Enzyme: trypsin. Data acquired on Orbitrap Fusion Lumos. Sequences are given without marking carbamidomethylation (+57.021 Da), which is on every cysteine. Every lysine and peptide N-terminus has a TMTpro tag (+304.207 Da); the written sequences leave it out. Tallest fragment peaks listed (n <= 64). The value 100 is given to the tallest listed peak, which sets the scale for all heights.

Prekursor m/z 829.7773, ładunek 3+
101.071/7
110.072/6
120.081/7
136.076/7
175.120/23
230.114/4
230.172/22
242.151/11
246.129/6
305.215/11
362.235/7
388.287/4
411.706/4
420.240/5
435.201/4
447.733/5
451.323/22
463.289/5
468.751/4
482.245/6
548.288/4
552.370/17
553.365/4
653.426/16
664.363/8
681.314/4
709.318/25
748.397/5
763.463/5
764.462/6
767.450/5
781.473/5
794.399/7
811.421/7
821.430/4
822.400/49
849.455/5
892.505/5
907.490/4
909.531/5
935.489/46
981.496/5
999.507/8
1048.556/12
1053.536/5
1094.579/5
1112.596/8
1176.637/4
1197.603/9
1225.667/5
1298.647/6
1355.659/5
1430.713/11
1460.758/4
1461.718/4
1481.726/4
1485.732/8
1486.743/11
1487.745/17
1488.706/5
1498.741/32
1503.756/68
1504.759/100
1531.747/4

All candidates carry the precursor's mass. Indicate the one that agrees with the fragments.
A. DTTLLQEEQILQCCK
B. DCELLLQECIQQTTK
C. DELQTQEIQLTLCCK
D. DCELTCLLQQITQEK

(B)
The counts of b and y ions that match are 2 for A, 11 for B, 3 for C and 4 for D.

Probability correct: 99%
What each peak is:
* 101.071 = imm Q
* 305.215 = cleaved tag
* 420.240 = b1
* 451.323 = y1
* 552.370 = y2
* 653.426 = y3
* 681.314 = a3
* 709.318 = b3
* 763.463 = y4-H2O
* 764.462 = y4-NH3
* 781.473 = y4
* 822.400 = b4
* 892.505 = y5-NH3
* 907.490 = a5
* 909.531 = y5
* 935.489 = b5
* 1048.556 = b6
* 1176.637 = b7